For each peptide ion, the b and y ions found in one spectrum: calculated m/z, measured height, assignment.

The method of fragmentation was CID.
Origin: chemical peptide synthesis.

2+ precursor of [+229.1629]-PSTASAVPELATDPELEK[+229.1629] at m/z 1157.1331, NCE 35
376.276 40 y1
414.255 10 b2
505.318 30 y2
515.303 40 b3
586.340 60 b4
618.402 70 y3
673.372 130 b5
744.409 320 b6
843.477 589 b7
844.498 999 y5
959.525 30 y6
1060.572 40 y7
1069.573 40 b9
1131.609 50 y8
1182.657 40 b10
1244.694 40 y9
1253.694 40 b11
1354.742 20 b12
1469.769 370 b13
1470.789 649 y11
1569.857 50 y12
1640.894 20 y13
1695.864 10 b15
1727.927 20 y14
1937.990 20 b17

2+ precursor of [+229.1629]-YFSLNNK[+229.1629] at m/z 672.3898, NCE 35
359.226 30 y4^2
376.276 170 y1
393.234 599 b1
402.742 10 y5^2
476.277 30 y6^2
490.319 250 y2
540.302 420 b2
604.362 460 y3
627.334 410 b3
717.446 260 y4
740.418 180 b4
804.478 639 y5
854.461 200 b5
951.546 999 y6
968.504 190 b6

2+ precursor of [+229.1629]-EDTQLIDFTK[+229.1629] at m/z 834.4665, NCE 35
359.213 60 b1
376.276 260 y1
474.240 210 b2
477.323 150 y2
547.326 20 y7^2
575.287 90 b3
597.850 10 y8^2
624.392 639 y3
655.364 10 y9^2
703.346 240 b4
739.419 250 y4
816.430 999 b5
852.503 160 y5
929.514 160 b6
965.587 160 y6
1044.541 430 b7
1093.646 60 y7
1191.609 50 b8
1194.693 160 y8
1292.657 100 b9
1309.720 50 y9

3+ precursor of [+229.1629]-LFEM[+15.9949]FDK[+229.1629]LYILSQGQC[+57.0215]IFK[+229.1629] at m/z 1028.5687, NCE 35
343.254 143 b1
376.276 642 y1
490.323 143 b2
523.344 357 y2
619.365 143 b3
636.428 285 y3
655.360 143 y9^2
693.381 143 b7^2
711.902 71 y10^2
749.923 285 b8^2
766.401 71 b4
793.434 143 y11^2
796.459 214 y4
831.454 571 b9^2
849.976 143 y12^2
887.996 928 b10^2
913.469 285 b5
924.517 357 y5
944.538 999 b11^2
981.539 714 y6
988.054 928 b12^2
1052.084 143 b13^2
1080.594 143 b14^2
1086.119 214 y14^2
1109.598 214 y7
1144.624 357 b15^2
1196.630 714 y8
1224.639 214 b16^2
1281.181 357 b17^2
1309.714 428 y9
1354.715 500 b18^2
1371.226 357 y18^2
1422.798 285 y10
1498.838 143 b8
1585.861 214 y11
1774.985 71 b10

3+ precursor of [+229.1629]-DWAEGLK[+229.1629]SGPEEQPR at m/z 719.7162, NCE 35
272.172 90 y2
345.197 330 b1
400.230 240 y3
529.273 310 y4
531.276 130 b2
602.314 210 b3
628.843 230 y9^2
629.863 609 b7^2
658.315 40 y5
673.379 340 b8^2
685.385 80 y10^2
701.890 420 b9^2
731.356 300 b4
750.417 50 b10^2
755.368 140 y6
778.418 160 y12^2
788.378 120 b5
812.390 260 y7
813.936 220 y13^2
814.938 649 b11^2
879.459 999 b12^2
899.422 350 y8
901.462 120 b6
906.976 979 y14^2
943.488 909 b13^2
992.015 370 b14^2
1256.680 30 y9
1258.720 20 b7
1402.773 10 b9
1426.785 20 y11

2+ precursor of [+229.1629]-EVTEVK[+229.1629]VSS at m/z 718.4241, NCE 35
359.213 400 b1
458.281 210 b2
559.329 230 b3
572.853 599 b6^2
622.387 999 b7^2
649.408 230 y4
665.903 410 b8^2
688.371 360 b4
748.477 250 y5
787.440 180 b5
877.519 130 y6
978.567 360 y7
1077.635 280 y8

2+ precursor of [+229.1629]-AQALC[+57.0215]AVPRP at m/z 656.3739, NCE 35
272.172 53 y2
301.207 263 b1
369.224 123 y3
406.726 18 y7^2
429.266 123 b2
442.245 473 y8^2
468.293 53 y4
500.303 245 b3
539.330 123 y5
598.842 999 b9^2
613.387 210 b4
699.361 123 y6
773.418 105 b5
812.445 123 y7
844.455 263 b6
883.482 105 y8
943.523 491 b7
1011.540 175 y9
1196.677 228 b9

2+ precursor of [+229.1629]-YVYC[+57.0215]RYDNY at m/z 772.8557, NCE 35
365.661 30 y5^2
393.234 100 b1
486.252 60 b5^2
492.302 60 b2
567.784 20 b6^2
574.214 10 y4
576.743 40 y8^2
625.297 999 b7^2
655.365 60 b3
682.319 150 b8^2
730.315 10 y5
815.396 30 b4
890.346 20 y6
1053.409 70 y7
1152.478 80 y8

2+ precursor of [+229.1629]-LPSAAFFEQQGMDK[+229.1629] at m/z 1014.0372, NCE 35
343.254 30 b1
376.276 50 y1
598.376 10 b4
669.413 20 b5
679.365 40 y4
807.423 20 y5
816.482 20 b6
842.914 999 y13^2
935.482 30 y6
963.550 20 b7
1064.524 20 y7
1092.593 30 b8
1211.593 40 y8
1220.651 10 b9
1348.710 10 b10
1358.661 30 y9
1429.698 20 y10
1651.799 40 b13
1684.820 100 y13